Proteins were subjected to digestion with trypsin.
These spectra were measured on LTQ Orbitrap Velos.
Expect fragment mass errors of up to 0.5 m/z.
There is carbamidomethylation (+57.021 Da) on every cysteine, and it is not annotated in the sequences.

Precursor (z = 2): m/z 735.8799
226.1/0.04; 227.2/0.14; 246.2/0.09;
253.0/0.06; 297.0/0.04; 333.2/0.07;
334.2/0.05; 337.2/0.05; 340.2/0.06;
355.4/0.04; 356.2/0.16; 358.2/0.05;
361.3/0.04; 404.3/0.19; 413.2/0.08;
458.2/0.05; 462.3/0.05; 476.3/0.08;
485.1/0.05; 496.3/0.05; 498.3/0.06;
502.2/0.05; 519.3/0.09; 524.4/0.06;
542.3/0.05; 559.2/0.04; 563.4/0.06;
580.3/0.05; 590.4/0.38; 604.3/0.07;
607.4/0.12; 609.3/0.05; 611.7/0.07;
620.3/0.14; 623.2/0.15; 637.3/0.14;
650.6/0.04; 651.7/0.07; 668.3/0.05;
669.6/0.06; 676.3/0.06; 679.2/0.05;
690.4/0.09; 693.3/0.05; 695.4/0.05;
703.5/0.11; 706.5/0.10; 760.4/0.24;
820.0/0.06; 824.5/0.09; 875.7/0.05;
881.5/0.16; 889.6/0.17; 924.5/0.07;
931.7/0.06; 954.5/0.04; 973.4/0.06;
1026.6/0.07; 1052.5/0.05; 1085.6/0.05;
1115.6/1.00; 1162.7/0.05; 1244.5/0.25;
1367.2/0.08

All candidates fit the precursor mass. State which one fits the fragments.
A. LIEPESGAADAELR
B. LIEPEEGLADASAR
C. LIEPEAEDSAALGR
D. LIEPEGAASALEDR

B; LIEPEEGLADASAR.

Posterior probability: 99%
Ion assignments: [(227.2, "b2"), (246.2, "y2"), (333.2, "y3"), (356.2, "b3"), (404.3, "y4"), (502.2, "y5-NH3"), (519.3, "y5"), (590.4, "y6"), (623.2, "y12^2+"), (703.5, "y7"), (760.4, "y8"), (881.5, "b8"), (889.6, "y9"), (1115.6, "y11"), (1244.5, "y12")]